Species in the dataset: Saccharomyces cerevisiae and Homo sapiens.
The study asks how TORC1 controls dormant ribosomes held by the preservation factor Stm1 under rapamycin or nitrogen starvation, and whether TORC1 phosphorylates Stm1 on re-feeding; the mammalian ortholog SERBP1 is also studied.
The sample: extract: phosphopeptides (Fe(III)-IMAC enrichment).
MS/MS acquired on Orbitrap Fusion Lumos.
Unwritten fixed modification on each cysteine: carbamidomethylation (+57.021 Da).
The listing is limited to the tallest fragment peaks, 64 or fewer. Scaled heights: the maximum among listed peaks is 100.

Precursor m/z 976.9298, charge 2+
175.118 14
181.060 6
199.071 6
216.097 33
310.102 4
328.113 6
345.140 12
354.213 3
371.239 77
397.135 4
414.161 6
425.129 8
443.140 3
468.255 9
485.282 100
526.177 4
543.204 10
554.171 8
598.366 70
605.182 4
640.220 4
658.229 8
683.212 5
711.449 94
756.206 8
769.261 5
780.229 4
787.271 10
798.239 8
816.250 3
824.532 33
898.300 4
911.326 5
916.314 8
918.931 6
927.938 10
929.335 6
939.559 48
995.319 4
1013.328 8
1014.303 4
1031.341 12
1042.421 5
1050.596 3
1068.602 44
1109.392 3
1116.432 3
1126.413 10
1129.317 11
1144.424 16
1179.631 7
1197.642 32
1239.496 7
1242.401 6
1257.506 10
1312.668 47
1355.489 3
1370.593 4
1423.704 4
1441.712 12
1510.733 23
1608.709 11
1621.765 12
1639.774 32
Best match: SQES(ph)EDEEDIIINPVR
ID confidence: 0.99
Mods: phosphorylation on S4
Formula: C77H126N21O36P
Precursor error: +2.0 ppm
Matched intensity: 85%
Labelled peaks:
y1 +R: 175.118
y3 +PV: 371.239
y4 +N: 485.282
y5 +I: 598.366
y6 +I: 711.449
y7 +I: 824.532
y8 +D: 939.559
y9 +E: 1068.602
y10 +E: 1197.642
y11 +D: 1312.668
y12 +E: 1441.712
y13 +S(ph): 1608.709
b2 +SQ: 216.097
b3 +E: 345.140
b6 +S(ph)ED: 756.206
b9 +EED: 1129.317
b10 +I: 1242.401
b11 +I: 1355.489
y3-NH3: 354.213
y4-NH3: 468.255
y9-H2O: 1050.596
y10-H2O: 1179.631
y12-H2O: 1423.704
y13-H3PO4: 1510.733
y14-H3PO4: 1639.774
b2-NH3: 199.071
b3-NH3: 328.113
b4-H3PO4: 414.161
b5-H3PO4: 543.204
b6-H3PO4: 658.229
b7-H3PO4: 787.271
b8-H3PO4: 916.314
b9-H3PO4: 1031.341
b10-H3PO4: 1144.424
b11-H3PO4: 1257.506
b12-H3PO4: 1370.593
parent-H3PO4++: 927.938